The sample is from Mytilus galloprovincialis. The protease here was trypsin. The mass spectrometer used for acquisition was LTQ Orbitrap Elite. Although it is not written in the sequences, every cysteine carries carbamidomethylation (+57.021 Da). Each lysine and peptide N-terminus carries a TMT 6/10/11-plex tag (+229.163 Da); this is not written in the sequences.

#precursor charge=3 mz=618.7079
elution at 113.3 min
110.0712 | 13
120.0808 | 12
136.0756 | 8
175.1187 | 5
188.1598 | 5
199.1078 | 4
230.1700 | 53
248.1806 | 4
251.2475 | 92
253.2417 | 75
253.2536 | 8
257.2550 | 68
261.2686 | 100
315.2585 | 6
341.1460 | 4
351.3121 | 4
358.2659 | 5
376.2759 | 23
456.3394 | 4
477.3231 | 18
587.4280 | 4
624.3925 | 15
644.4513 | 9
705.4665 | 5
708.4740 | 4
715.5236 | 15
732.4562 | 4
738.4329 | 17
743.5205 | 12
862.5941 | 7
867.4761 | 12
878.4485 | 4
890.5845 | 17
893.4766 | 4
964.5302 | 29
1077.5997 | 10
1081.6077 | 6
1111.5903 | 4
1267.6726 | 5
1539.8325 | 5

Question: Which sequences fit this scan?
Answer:
1) KGVFPENFTK (confidence 0.99)

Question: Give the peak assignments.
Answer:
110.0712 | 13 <none>
120.0808 | 12 <immonium F>
136.0756 | 8 <none>
175.1187 | 5 <none>
188.1598 | 5 <none>
199.1078 | 4 <none>
230.1700 | 53 <cleaved tag>
248.1806 | 4 <none>
251.2475 | 92 <none>
253.2417 | 75 <none>
253.2536 | 8 <none>
257.2550 | 68 <none>
261.2686 | 100 <none>
315.2585 | 6 <none>
341.1460 | 4 <internal PEN>
351.3121 | 4 <none>
358.2659 | 5 <y1-18>
376.2759 | 23 <y1>
456.3394 | 4 <none>
477.3231 | 18 <y2>
587.4280 | 4 <b1>
624.3925 | 15 <y3>
644.4513 | 9 <b2>
705.4665 | 5 <none>
708.4740 | 4 <none>
715.5236 | 15 <a3>
732.4562 | 4 <none>
738.4329 | 17 <y4>
743.5205 | 12 <b3>
862.5941 | 7 <a4>
867.4761 | 12 <y5>
878.4485 | 4 <none>
890.5845 | 17 <b4>
893.4766 | 4 <none>
964.5302 | 29 <y6>
1077.5997 | 10 <none>
1081.6077 | 6 <none>
1111.5903 | 4 <y7>
1267.6726 | 5 <none>
1539.8325 | 5 <none>

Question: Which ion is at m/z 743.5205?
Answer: At m/z 743.5205 the ion is b3, which denotes the first 3 residues (KGV), charge 1+.

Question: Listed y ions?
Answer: y1, y2, y3, y4, y5, y6 and y7.